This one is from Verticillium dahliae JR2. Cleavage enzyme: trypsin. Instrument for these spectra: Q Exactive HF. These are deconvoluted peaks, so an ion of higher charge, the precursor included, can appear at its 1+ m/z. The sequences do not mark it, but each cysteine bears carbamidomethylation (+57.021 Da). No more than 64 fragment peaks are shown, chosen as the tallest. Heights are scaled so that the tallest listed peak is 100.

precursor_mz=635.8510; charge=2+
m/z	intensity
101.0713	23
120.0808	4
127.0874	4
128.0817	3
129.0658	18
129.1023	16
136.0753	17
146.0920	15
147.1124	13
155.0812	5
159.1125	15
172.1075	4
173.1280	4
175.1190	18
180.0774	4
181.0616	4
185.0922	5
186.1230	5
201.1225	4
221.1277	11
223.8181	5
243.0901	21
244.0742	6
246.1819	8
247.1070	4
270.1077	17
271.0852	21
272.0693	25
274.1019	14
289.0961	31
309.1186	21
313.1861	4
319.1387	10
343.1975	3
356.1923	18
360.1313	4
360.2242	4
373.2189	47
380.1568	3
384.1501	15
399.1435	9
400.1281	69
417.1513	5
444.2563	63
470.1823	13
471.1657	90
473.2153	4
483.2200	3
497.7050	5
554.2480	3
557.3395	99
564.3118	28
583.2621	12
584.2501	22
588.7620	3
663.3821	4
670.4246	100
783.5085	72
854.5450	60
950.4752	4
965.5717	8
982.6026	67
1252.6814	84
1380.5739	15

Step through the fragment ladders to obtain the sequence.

The precursor ion at m/z 635.8510 carries charge 2+, so its neutral mass is 1269.687 Da.

We read the y series from the C-terminus, starting from water plus a proton (19.018):
y1 175.1190: +156.1012 = R
y3 373.2189: +198.0999 = a gap (could be P + T, in either order)
y4 444.2563: +71.0374 = A
y5 557.3395: +113.0832 = L/I
y6 670.4246: +113.0851 = L/I
y7 783.5085: +113.0839 = L/I
y8 854.5450: +71.0365 = A
y9 982.6026: +128.0576 = Q
From the end of the y ladder to the whole peptide (MH+): 288.09 = a gap (could be C(+57.02) + Q, in either order)

b series | from N-terminus | start H+ (1.007):
b2 289.0961: +288.0888 = a gap (could be C(+57.02) + Q, in either order)
b3 417.1513: +128.0552 = Q

So far the sequence reads [gap 288.0888]QALLLA[gap 198.0999]R, with masses in place of the unread parts. L stands for leucine or isoleucine, which have the same mass.

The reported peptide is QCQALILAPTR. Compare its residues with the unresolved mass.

QC(+57.02) accounts for the 288.0888 gap (calc. 288.089).
PT accounts for the 198.0999 gap (calc. 198.100).
Calculated mass 1269.686 Da; observed 1269.687 Da.

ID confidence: 0.99
Peak annotations: [(670.42, "y6"), (557.34, "y5"), (471.17, "b4-NH3"), (783.51, "y7"), (400.13, "b3-NH3"), (982.60, "y9"), (444.26, "y4"), (854.55, "y8"), (373.22, "y3"), (289.10, "b2"), (272.07, "b2-NH3"), (101.07, "a1"), (584.25, "b5-NH3"), (271.09, "b2-H2O"), (356.19, "y3-NH3"), (175.12, "y1"), (470.18, "b4-H2O"), (583.26, "b5-H2O"), (399.14, "b3-H2O"), (965.57, "y9-NH3"), (417.15, "b3"), (313.19, "internal QAL"), (473.22, "internal CQAL"), (360.13, "internal CQA")]